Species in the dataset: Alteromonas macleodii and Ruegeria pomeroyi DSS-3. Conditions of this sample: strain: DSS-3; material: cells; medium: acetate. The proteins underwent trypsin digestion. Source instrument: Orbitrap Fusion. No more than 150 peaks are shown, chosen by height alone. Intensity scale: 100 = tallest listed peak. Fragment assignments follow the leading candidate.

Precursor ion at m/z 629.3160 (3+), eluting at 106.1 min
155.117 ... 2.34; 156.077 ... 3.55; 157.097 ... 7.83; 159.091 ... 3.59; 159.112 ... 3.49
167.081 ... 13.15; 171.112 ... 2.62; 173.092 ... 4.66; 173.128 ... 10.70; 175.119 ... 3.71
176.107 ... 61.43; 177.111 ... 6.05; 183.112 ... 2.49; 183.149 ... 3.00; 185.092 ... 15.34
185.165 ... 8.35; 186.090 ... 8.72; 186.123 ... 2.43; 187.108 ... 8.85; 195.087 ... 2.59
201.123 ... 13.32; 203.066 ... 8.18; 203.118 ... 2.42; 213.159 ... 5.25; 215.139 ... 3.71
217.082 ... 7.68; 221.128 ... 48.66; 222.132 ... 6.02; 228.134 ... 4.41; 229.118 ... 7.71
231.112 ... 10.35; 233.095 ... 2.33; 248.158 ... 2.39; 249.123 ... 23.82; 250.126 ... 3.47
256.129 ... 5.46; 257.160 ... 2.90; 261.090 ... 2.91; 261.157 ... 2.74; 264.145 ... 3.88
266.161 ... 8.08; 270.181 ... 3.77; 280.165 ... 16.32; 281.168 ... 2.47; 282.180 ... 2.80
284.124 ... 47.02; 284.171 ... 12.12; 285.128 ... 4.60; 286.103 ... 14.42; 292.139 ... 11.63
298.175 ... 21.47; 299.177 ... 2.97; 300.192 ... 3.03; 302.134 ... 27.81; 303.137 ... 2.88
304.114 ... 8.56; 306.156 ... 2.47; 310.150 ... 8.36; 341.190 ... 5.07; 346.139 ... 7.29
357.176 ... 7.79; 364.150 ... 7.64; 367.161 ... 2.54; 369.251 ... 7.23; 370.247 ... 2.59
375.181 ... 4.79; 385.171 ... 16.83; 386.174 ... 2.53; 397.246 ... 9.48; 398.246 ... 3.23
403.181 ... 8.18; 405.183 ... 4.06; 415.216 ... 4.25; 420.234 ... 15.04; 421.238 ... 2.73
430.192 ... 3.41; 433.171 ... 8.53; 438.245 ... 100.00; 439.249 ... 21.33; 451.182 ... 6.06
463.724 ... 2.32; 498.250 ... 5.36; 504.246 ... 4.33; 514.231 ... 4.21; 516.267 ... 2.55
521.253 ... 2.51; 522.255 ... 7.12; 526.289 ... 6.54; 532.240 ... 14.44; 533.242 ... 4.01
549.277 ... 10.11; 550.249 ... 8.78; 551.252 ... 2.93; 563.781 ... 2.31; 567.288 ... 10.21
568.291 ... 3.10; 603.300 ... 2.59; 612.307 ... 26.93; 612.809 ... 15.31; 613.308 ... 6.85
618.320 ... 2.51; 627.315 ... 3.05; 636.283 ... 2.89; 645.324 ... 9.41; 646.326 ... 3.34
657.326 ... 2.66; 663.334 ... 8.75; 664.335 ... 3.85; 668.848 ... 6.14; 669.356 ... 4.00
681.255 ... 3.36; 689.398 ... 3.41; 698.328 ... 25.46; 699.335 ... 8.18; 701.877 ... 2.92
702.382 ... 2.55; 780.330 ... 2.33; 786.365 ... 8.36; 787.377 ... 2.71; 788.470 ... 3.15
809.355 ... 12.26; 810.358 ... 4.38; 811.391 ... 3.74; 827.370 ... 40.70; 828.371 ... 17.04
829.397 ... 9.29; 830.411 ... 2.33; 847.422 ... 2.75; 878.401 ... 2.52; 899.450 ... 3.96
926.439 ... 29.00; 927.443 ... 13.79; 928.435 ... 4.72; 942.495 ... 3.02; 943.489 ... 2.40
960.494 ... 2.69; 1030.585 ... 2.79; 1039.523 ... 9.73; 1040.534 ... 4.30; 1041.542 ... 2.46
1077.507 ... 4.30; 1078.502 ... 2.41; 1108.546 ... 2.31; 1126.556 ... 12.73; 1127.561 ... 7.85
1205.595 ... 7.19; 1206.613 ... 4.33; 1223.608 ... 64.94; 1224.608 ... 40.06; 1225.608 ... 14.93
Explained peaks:
mz,ion
284.171,y2+ +HK
341.190,y3+ +G
438.245,y4+ +P
567.288,y5+ +E
698.328,y6+ +M
827.370,y7+ +E
926.439,y8+ +V
463.724,y8++
1039.523,y9+ +L
1126.556,y10+ +S
563.781,y10++
1223.608,y11+ +P
612.307,y11++
668.848,y12++ +I
249.123,b2+ +FT
364.150,b3+ +D
451.182,b4+ +S
550.249,b5+ +V
663.334,b6+ +I
847.422,b8+ +PS
960.494,b9+ +L
266.161,y2-H2O+
420.234,y4-H2O+
549.277,y5-H2O+
809.355,y7-H2O+
405.183,y7-H2O++
1108.546,y10-H2O+
1205.595,y11-H2O+
603.300,y11-H2O++
231.112,b2-H2O+
346.139,b3-H2O+
433.171,b4-H2O+
532.240,b5-H2O+
645.324,b6-H2O+
942.495,b9-H2O+
221.128,a2+
522.255,a5+
157.097,internal-PS-CO
159.112,internal-SV-CO
167.081,internal-PS-H2O
173.128,internal-SL-CO
183.112,internal-SL-H2O
185.092,internal-PS
185.165,internal-VI-CO
187.108,internal-SV
195.087,internal-GH
201.123,internal-SL
203.066,internal-DS
213.159,internal-VI
217.082,internal-TD
229.118,internal-VE
233.095,internal-EM-CO
261.090,internal-EM
280.165,internal-IPS-H2O
282.180,internal-SVI-H2O
284.124,internal-EPG
286.103,internal-TDS-H2O
292.139,internal-PGH
298.175,internal-IPS
300.192,internal-SVI
302.134,internal-DSV
304.114,internal-TDS
397.246,internal-SVIP
403.181,internal-TDSV
415.216,internal-DSVI
526.289,internal-PSLVE
657.326,internal-PSLVEM
222.132,a2+ M+1
250.126,b2+ M+1
281.168,internal-IPS-H2O M+1
285.128,internal-EPG M+1
299.177,internal-IPS M+1
303.137,internal-DSV M+1
398.246,internal-SVIP M+1
421.238,y4-H2O+ M+1
439.249,y4+ M+1
533.242,b5-H2O+ M+1
551.252,b5+ M+1
568.291,y5+ M+1
612.809,y11++ M+1
613.308,y11++ M+2
646.326,b6-H2O+ M+1
664.335,b6+ M+1
669.356,y12++ M+1
699.335,y6+ M+1
810.358,y7-H2O+ M+1
828.371,y7+ M+1
927.443,y8+ M+1
1040.534,y9+ M+1
1041.542,y9+ M+2
1127.561,y10+ M+1
1224.608,y11+ M+1
1225.608,y11+ M+2
Peptide matches:
#1 FTDSVIPSLVEMEPGHK (prob. 99%)
PTMs: none; Elemental formula: C84H132N20O27S; Precursor mass error: -1.6 ppm; Cleavages seen: 14 of 16; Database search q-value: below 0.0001; Precursor neutral mass: 1884.926 Da; Order not shown by the fragments: F1-T2, H16-K17